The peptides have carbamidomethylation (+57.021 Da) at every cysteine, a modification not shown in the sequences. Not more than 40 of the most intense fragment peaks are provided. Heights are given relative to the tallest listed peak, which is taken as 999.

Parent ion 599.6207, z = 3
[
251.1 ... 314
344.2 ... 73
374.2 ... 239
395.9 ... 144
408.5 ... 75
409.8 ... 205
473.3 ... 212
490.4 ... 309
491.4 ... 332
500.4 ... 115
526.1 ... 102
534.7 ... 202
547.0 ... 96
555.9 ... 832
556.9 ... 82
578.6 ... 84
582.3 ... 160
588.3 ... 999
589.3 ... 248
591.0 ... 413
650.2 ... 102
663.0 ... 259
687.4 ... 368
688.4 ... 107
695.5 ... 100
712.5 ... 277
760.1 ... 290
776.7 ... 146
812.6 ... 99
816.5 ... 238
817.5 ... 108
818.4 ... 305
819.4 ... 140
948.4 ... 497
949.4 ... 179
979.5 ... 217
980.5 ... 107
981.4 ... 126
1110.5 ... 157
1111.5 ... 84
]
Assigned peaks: 374.2 = y3 +QAR; 473.3 = y4 +V; 588.3 = y5 +D; 687.4 = y6 +V; 344.2 = y6^2; 816.5 = y7 +E; 408.5 = y7^2; 979.5 = y8 +Y; 490.4 = y8^2; 526.1 = y9^2 +A; 695.5 = y12^2 +KNP; 760.1 = y13^2 +E; 650.2 = b5; 818.4 = b7 +PA; 409.8 = b7^2; 981.4 = b8 +Y; 491.4 = b8^2; 1110.5 = b9 +E; 555.9 = b9^2; 663.0 = b11^2 +VD; 712.5 = b12^2 +V; 776.7 = b13^2 +Q; 251.1 = a2; 589.3 = y5 M+1; 688.4 = y6 M+1; 817.5 = y7 M+1; 819.4 = b7 M+1; 980.5 = y8 M+1; 1111.5 = b9 M+1
Proposed peptide: DYEKNPAYEVDVQAR (confidence 0.99)
Calculated monoisotopic mass: 1795.8377 Da
Precursor mass error: +1.4 ppm
Bond coverage: 11 of 14
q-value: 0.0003
Protein's organism: Homo sapiens
Peptide ends: one end was not made by the enzyme

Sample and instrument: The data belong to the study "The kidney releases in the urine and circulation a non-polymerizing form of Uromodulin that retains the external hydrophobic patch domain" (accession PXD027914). Material from Homo sapiens was analysed. Recorded for this sample: method: Orbitrap Fusion Lumos, chymotrypsin digest, CID. Proteolysis: chymotrypsin. The experiment used CID for fragmentation. Fragment masses are of low resolution, good to about 0.5 m/z.